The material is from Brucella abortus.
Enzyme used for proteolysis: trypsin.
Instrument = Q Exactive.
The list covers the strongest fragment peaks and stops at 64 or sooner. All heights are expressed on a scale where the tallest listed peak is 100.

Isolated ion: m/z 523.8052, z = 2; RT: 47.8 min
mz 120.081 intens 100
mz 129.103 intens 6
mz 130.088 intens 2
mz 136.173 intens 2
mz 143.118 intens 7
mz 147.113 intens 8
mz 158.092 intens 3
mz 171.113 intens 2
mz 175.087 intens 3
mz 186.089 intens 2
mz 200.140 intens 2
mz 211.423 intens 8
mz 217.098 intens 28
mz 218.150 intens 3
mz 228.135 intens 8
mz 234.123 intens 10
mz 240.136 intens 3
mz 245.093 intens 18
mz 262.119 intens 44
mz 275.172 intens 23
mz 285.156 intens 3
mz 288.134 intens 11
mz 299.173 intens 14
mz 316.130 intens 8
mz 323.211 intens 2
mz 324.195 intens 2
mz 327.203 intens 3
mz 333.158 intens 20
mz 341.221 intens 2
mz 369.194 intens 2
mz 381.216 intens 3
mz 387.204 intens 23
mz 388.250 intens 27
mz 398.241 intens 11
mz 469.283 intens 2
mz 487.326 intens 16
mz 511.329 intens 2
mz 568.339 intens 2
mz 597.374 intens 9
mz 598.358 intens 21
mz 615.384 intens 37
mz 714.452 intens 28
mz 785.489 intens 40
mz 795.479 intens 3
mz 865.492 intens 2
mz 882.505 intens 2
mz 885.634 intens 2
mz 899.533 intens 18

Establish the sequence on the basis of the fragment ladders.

For the precursor at m/z 523.8052 in charge state 2+, the neutral mass is 1045.596 Da.

The y series goes from the C-terminus, and its starting value is water plus a proton (19.018):
y1 147.113: +128.095 = K
y2 218.150: +71.037 = A
y3 275.172: +57.022 = G
y5 487.326: +212.154 = possibly L/I + V
y6 615.384: +128.058 = Q
y7 714.452: +99.068 = V
y8 785.489: +71.037 = A
y9 899.533: +114.044 = N
Whole peptide (MH+) minus the last y ion: 147.07 = F

b series, read from the N-terminus, beginning at a proton (1.007):
b2 262.119: +261.112 = possibly F + N
b3 333.158: +71.039 = A

From these steps alone: FNAVQ<212.154>GAK.

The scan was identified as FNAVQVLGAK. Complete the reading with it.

212.154: VL, 212.152 by calculation
The whole peptide comes to 1045.592 Da, against 1045.596 measured.

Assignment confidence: 99%
Matched peaks: 120.081 = F immonium, 129.103 = y1-H2O+, 130.088 = y1-NH3+, 143.118 = int AV-CO, 147.113 = y1+, 158.092 = int NA-CO, 171.113 = int AV, 186.089 = int NA, 200.140 = y2-H2O+, 218.150 = y2+, 228.135 = int VQ, 234.123 = a2+, 245.093 = b2-NH3+, 262.119 = b2+, 275.172 = y3+, 285.156 = int NAV, 299.173 = int AVQ, 316.130 = b3-NH3+, 327.203 = int VQV, 333.158 = b3+, 341.221 = int QVL, 398.241 = int AVQV, 487.326 = y5+, 598.358 = y6-NH3+, 615.384 = y6+, 714.452 = y7+, 785.489 = y8+, 882.505 = y9-NH3+, 899.533 = y9+